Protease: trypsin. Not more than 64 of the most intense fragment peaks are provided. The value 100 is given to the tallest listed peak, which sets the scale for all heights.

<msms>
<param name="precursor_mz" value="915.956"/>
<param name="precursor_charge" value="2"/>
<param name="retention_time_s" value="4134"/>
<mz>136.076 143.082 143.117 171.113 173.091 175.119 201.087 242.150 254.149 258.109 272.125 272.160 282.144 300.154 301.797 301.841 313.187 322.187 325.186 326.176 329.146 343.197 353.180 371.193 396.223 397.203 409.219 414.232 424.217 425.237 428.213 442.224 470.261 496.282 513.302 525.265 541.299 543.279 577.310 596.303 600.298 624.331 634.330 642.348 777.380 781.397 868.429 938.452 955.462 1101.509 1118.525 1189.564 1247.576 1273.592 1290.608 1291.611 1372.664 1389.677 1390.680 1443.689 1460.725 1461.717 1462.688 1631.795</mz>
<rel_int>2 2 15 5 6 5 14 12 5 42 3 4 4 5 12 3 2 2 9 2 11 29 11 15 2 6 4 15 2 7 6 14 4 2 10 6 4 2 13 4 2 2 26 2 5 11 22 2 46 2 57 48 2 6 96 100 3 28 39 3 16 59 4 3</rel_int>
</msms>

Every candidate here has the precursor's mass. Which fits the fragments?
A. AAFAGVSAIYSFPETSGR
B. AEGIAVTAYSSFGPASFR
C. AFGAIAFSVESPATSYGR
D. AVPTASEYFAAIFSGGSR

Answer: B
In terms of matched b and y ions, the counts are 2 for A, 18 for B, 1 for C and 3 for D.

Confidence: 99%
Peaks accounted for:
| m/z | ion |
|---|---|
| 136.076 | Y immonium |
| 143.117 | int(GI-CO) |
| 171.113 | int(GI) |
| 173.091 | a2 |
| 175.119 | y1 |
| 201.087 | b2 |
| 242.150 | int(GIA) |
| 254.149 | int(AVT-H2O) |
| 258.109 | b3 |
| 272.160 | int(AVT) |
| 282.144 | int(EGI-H2O) |
| 300.154 | int(EGI) |
| 322.187 | y2 |
| 343.197 | a4 |
| 353.180 | b4-H2O |
| 371.193 | b4 |
| 409.219 | y3 |
| 424.217 | b5-H2O |
| 513.302 | a6 |
| 541.299 | b6 |
| 577.310 | y5 |
| 624.331 | b7-H2O |
| 634.330 | y6 |
| 642.348 | b7 |
| 781.397 | y7 |
| 868.429 | y8 |
| 955.462 | y9 |
| 1101.509 | y10-NH3 |
| 1118.525 | y10 |
| 1189.564 | y11 |
| 1273.592 | y12-NH3 |
| 1290.608 | y12 |
| 1291.611 | y12 M+1 |
| 1372.664 | y13-NH3 |
| 1389.677 | y13 |
| 1390.680 | y13 M+1 |
| 1443.689 | y14-NH3 |
| 1460.725 | y14 |